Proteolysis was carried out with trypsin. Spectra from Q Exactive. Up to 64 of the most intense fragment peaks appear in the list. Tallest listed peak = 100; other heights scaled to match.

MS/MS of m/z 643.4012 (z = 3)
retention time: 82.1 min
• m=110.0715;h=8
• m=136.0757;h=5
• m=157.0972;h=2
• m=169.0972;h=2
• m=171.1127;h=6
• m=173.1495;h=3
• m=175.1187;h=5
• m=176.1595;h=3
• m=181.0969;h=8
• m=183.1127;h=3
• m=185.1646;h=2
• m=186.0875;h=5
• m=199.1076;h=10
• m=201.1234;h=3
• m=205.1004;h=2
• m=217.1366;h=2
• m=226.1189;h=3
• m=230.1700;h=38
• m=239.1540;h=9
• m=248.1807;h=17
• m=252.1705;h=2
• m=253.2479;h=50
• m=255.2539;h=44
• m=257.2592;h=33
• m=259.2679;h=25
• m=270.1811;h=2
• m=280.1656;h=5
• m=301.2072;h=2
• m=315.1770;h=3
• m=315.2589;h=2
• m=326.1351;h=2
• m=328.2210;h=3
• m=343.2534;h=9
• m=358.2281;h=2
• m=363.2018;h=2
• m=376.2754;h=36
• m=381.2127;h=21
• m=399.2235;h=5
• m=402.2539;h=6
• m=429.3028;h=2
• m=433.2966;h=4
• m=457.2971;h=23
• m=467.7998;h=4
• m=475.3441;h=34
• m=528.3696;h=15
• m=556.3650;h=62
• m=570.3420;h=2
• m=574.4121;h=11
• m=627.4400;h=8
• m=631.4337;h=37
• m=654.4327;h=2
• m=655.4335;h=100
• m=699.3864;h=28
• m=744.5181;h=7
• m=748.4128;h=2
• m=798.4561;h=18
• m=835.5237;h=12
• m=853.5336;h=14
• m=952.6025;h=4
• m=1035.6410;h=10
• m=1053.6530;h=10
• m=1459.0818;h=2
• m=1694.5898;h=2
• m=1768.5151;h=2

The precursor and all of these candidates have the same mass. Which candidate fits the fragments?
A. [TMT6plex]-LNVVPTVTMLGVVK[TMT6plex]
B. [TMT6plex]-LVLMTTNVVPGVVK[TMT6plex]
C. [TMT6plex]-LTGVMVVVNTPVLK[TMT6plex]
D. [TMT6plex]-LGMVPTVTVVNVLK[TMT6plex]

A fits best.

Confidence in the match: 90%
Ions assigned:
internal-GV	157.0972
internal-LG	171.1127
internal-PT-H2O	181.0969
internal-TV-H2O	183.1127
internal-PT	199.1076
internal-TV	201.1234
intact tag	230.1700
internal-LGV	270.1811
a(1)	315.2589
b(1)	343.2534
y(1)	376.2754
internal-PTVT	399.2235
a(2)	429.3028
b(2)	457.2971
y(2)	475.3441
a(3)	528.3696
b(3)	556.3650
y(3)	574.4121
a(4)	627.4400
y(4)	631.4337
b(4)	655.4335
y(5)	744.5181
b(6)-H2O	835.5237
b(6)	853.5336
b(7)	952.6025
b(8)-H2O	1035.6410
b(8)	1053.6530